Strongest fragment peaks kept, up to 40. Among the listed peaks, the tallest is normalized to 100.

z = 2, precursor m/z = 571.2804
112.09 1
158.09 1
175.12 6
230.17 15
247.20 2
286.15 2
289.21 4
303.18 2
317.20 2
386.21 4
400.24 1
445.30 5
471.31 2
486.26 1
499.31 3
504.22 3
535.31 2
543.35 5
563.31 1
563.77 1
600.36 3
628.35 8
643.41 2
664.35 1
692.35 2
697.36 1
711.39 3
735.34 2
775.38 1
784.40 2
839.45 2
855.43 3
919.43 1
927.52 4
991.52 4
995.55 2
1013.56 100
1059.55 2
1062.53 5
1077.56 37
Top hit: [TMT6plex]-SM[Oxidation]VEM[Oxidation]QR (prob. 90%)
Mods: a TMT 6/10/11-plex tag on the N-terminus, oxidation on M2 and oxidation on M5; Molecular formula: C42[13C]4H81N12[15N]O16S2; Theoretical neutral mass: 1140.5470 Da; Explained intensity: 23%; Bond coverage: 5 of 6; Neutral mass: 1140.546 Da; Order not shown by the fragments: M2-V3
Fragment assignments:
230.17	cleaved tag
628.35	b4-CH4SO
175.12	y1
289.21	a1
386.21	y3-CH4SO
499.31	b3-CH4SO
692.35	b4
286.15	y2-NH3
535.31	a3
317.20	b1
303.18	y2
400.24	b2-CH4SO
775.38	b5-CH4SO
158.09	y1-NH3
112.09	imm R-NH3
563.31	b3
664.35	a4

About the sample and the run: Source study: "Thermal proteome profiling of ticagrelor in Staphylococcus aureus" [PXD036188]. Taxon: Staphylococcus aureus. The sample: tmt mix: ticagrelor doses and temperatures (2D thermal proteome profiling). Proteolytic enzyme: trypsin. These spectra were measured on Q Exactive.